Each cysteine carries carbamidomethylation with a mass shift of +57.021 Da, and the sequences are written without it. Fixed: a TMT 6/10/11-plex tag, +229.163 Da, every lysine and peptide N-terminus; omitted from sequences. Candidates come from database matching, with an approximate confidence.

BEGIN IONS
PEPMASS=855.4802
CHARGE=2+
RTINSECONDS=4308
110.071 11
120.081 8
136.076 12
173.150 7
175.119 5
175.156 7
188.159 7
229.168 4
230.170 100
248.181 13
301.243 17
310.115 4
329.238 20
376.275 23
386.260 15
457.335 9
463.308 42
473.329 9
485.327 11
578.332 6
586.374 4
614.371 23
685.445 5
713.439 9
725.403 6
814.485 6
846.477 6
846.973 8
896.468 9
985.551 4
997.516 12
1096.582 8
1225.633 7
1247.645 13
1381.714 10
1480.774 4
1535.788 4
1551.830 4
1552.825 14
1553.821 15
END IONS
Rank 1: VGVEVTGNFDSK
Conf.: confident, 99%
Formula: C70[13C]8H126N16[15N]2O24 | Error: +3.3 ppm | Cleavages seen: 10 of 11 | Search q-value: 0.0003 | Protein match: Complement component C9 (C9, Q3MHN2) | Position in protein: 396-407 | Species: Bos taurus
Fragment annotation:
120.08 → imm F
230.17 → tag ion
301.24 → a1+
329.24 → b1+
376.28 → y1+
386.26 → b2+
457.34 → a3+
463.31 → y2+
485.33 → b3+
578.33 → y3+
586.37 → a4+
614.37 → b4+
685.45 → a5+
713.44 → b5+
725.40 → y4+
814.49 → b6+
846.48 → p-H2O++
846.97 → p-H2O++ iso1
896.47 → y6+
985.55 → b8+
997.52 → y7+
1096.58 → y8+
1225.63 → y9+
1247.65 → b10+
1381.71 → y11+

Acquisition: In terms of species, the sample is from Bos taurus. Digestion was done with trypsin. The data come from Q Exactive.